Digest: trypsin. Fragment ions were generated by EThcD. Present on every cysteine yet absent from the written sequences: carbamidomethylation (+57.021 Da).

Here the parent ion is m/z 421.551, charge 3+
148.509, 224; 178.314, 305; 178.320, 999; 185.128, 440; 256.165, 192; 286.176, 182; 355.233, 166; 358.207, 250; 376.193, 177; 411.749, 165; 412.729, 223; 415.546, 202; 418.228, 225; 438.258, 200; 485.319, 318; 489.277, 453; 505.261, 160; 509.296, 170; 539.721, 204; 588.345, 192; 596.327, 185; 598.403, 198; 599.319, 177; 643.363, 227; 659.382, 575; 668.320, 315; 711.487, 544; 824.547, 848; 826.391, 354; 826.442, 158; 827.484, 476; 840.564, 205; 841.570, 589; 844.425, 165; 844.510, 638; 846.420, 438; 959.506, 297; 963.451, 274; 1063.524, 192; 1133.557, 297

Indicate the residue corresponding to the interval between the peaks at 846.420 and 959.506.
The peaks are 113.086 apart, matching leucine or isoleucine (L/I) with residue mass 113.084.

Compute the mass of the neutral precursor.
Using (m/z − 1.00728) × 3, the mass is 1261.631 Da.

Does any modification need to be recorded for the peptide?
No reportable modification.

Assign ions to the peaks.
438.258  z4+
509.296  z5+
596.327  z6+
846.420  z8+
959.506  z9+
418.228  c4+
505.261  c5+
668.320  c6+
826.391  c8+
963.451  c9+
1133.557  c11+
844.425  y8-H2O+
415.546  precursor-H2O+++

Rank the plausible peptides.
TGELSYSAHVAK (confidence 99%)
Probably co-isolated: IAAVISNR, charge 2, m/z 422.26; its peaks: b2+ 185.128, b3+ 256.165, b4+ 355.233, y3+ 376.193, y4+ 489.277, y5+ 588.345, y6+ 659.382